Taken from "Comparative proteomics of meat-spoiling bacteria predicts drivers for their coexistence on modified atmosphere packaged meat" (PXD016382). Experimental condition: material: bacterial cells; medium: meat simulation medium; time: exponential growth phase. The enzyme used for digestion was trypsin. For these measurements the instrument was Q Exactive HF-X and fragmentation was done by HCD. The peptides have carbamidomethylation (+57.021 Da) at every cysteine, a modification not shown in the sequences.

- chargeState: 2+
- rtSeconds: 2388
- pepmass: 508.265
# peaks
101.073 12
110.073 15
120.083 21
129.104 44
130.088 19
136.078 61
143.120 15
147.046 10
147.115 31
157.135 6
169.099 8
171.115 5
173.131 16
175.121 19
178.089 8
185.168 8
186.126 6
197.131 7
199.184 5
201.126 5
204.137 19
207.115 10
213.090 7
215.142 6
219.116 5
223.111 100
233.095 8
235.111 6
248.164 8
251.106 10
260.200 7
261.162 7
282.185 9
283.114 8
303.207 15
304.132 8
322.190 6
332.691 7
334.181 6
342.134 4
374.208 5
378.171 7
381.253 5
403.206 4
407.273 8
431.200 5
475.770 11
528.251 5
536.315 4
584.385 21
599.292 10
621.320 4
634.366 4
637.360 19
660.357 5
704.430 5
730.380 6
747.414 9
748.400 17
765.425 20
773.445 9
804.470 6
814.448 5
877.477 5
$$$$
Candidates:
* SYQTEFIK, almost certain
Mods: none
Explained intensity: 53%
Bonds covered: 6 of 7
Protein's organism: Carnobacterium maltaromaticum
Assignments: Q immonium at 101.073, F immonium at 120.083, y1-H2O at 129.104, y1-NH3 at 130.088, Y immonium at 136.078, y1 at 147.115, a2 at 223.111, b2-H2O at 233.095, b2 at 251.106, y2 at 260.200, internal FI at 261.162, y6-H2O++ at 374.208, internal TEF at 378.171, y3 at 407.273, y4 at 536.315, y5 at 637.360, y6-H2O at 747.414, y6-NH3 at 748.400, y6 at 765.425